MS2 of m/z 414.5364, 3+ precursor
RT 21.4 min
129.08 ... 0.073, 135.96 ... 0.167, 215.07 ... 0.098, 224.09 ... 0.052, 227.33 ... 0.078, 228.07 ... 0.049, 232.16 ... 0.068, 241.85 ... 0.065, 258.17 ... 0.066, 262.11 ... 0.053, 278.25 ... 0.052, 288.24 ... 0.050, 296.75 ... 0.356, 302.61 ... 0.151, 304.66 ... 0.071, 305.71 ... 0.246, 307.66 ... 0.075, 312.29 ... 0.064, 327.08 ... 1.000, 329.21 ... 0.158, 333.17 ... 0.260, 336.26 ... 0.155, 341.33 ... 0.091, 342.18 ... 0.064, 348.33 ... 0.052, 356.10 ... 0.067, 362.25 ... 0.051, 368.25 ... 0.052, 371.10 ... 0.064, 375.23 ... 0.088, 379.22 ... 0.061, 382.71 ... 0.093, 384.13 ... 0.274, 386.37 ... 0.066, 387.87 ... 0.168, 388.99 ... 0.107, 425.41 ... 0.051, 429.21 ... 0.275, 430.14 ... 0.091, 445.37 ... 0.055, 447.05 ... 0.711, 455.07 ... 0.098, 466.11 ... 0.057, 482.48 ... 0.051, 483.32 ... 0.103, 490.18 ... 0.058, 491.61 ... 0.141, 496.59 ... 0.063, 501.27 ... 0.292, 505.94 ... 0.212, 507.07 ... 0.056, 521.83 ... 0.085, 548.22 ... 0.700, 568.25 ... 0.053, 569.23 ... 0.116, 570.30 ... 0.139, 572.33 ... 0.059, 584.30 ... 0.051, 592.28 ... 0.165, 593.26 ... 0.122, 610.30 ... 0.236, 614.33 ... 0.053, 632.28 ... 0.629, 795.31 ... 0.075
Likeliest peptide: KVS(fo)GTMYNTGR
How sure: 50%
Runners-up: KVSGT(fo)MYNTGR, probability 25%
Peak assignments (best match):
y2	232.16
y3	333.17
y4	447.05
y4^2	224.09
y5	610.30
y5^2	305.71
y6^2	371.10
b2	228.07
b5	501.27
b6	632.28
b7	795.31
b8^2	455.07
b9^2	505.94
y2-NH3	215.07
y4-H2O	429.21
y5-H2O	592.28
y5-H2O^2	296.75
y10-H2O^2	548.22
immonium Y	135.96

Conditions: The study's record names Mus musculus and Rattus norvegicus. Sample conditions: material: brain membrane fraction; treatment: affinity purification with anti-NRX1-3; method: Orbitrap Elite, CID top10. Protein cleavage by trypsin. The experiment used CID for fragmentation. Expect fragment mass errors of up to 0.5 m/z.